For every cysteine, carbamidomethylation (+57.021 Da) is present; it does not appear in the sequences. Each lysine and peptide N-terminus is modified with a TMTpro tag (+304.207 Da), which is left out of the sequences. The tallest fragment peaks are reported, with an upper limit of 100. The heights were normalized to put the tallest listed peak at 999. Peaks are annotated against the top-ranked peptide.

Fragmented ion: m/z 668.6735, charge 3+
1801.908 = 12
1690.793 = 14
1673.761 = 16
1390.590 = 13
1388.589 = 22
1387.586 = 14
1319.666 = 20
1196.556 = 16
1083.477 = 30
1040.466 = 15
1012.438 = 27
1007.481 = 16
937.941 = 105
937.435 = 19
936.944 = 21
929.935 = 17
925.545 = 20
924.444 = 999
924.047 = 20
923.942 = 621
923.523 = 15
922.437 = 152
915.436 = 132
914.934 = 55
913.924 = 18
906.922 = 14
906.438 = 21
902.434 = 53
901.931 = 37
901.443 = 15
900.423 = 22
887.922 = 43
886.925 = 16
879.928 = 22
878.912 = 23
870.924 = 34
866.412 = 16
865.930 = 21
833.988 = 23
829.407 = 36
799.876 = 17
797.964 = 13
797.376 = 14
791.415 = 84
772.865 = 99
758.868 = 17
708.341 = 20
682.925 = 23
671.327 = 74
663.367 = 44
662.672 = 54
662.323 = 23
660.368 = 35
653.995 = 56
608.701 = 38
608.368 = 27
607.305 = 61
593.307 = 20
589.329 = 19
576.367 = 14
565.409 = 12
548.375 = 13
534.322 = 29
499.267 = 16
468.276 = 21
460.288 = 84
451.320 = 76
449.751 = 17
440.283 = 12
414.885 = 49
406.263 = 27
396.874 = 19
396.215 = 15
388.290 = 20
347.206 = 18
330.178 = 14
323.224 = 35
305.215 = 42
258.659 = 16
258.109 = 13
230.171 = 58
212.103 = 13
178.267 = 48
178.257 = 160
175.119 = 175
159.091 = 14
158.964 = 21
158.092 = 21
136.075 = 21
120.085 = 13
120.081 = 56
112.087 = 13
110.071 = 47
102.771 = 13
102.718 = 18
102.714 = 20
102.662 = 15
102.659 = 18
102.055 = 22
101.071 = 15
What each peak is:
175.119 → y1 +R
347.206 → y3 +TA
460.288 → y4 +L
589.329 → y5 +E
660.368 → y6 +A
607.305 → y11^2
671.327 → y12^2 +Q
799.876 → y14^2 +QE
406.263 → b1 +T
534.322 → b2 +Q
663.367 → b3 +E
791.415 → b4 +Q
158.092 → y1-NH3
330.178 → y3-NH3
1012.438 → y9-NH3
1083.477 → y10-NH3
662.323 → y12-H2O^2
662.672 → p-H2O^3
101.071 → Q immonium
102.055 → E immonium
112.087 → R-NH3 immonium
305.215 → tag ion
First choice: TQEQLASEMAELTAR plus a sodium ion in place of a proton (+21.982 Da), site not determined
Confidence: fairly confident, 90%
Taxon: Mus musculus | Precursor neutral mass: 2002.999 Da

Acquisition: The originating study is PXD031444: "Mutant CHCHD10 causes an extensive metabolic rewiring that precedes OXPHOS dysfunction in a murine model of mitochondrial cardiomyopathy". Derived from Mus musculus. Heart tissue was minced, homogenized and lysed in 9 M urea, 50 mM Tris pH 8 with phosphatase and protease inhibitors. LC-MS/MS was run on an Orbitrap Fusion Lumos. Proteins were subjected to digestion with trypsin. Instrument: Orbitrap Fusion Lumos, HCD.